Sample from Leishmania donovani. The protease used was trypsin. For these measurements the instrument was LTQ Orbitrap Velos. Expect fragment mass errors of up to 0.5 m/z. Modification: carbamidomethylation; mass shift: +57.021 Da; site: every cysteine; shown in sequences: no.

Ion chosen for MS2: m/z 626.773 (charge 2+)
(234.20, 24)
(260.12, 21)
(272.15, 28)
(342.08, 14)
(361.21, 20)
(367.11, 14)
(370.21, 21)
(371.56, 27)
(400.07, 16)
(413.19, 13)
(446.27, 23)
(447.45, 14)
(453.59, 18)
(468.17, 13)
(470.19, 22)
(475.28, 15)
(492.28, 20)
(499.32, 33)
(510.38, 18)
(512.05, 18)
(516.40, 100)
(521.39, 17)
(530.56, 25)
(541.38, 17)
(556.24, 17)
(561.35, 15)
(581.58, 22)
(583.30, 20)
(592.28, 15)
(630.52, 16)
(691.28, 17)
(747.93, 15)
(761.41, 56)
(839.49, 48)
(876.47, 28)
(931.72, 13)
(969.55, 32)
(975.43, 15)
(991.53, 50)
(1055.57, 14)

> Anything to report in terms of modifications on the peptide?
Nope.

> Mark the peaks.
260.12  y2 +LK
516.40  y5 +GAQ
630.52  y6 +N
761.41  y7 +M
876.47  y8 +D
991.53  y9 +D
492.28  b4
370.21  y3-H2O
499.32  y5-NH3
975.43  b9-H2O
234.20  a2

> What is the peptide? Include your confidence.
CTDDMNGAQLK, firm, 99%

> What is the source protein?
26S proteasome subunit P45 family protein (CGC20_16560, A0A504XA60), residues 392 to 402; the same sequence is also encoded elsewhere (other genes: 1).

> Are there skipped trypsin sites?
Missed sites: 0.

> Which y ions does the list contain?
y2, y5, y6, y7, y8 and y9.